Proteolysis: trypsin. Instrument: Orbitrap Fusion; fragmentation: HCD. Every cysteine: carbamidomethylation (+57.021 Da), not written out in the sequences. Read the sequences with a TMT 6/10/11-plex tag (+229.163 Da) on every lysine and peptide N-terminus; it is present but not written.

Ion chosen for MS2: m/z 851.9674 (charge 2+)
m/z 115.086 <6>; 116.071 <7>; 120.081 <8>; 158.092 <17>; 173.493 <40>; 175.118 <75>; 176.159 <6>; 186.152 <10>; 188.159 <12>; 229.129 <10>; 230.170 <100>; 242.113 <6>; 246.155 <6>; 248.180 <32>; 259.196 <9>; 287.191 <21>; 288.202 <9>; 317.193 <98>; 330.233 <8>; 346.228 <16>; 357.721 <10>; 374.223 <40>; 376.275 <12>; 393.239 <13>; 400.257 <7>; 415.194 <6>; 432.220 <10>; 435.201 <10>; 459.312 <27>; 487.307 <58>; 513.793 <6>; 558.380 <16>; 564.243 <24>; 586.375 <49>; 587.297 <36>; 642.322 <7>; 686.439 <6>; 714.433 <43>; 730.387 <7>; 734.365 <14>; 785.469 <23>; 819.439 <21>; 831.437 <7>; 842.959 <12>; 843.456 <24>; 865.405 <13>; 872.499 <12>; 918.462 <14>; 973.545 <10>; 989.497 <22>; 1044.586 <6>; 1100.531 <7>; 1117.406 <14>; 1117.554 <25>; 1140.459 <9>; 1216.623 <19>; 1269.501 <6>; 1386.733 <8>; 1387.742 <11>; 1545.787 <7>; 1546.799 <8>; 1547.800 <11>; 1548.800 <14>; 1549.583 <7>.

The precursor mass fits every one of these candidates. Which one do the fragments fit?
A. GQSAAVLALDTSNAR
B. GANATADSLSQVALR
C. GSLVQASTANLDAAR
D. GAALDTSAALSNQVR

Result: C, GSLVQASTANLDAAR.

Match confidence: secure
Peak annotations:
175.12	y1
246.16	y2
317.19	y3
432.22	y4
730.39	y7
831.44	y8
918.46	y9
989.50	y10
1117.55	y11
1216.62	y12
287.19	b1
374.22	b2
487.31	b3
586.38	b4
714.43	b5
785.47	b6
872.50	b7
973.55	b8
1044.59	b9
1386.73	b12
158.09	y1-NH3
229.13	y2-NH3
415.19	y4-NH3
642.32	y6-NH3
1100.53	y11-NH3
259.20	a1
346.23	a2
459.31	a3
558.38	a4
686.44	a5
842.96	precursor-H2O++
843.46	precursor-NH3++
230.17	cleaved tag
1387.74	b12 13C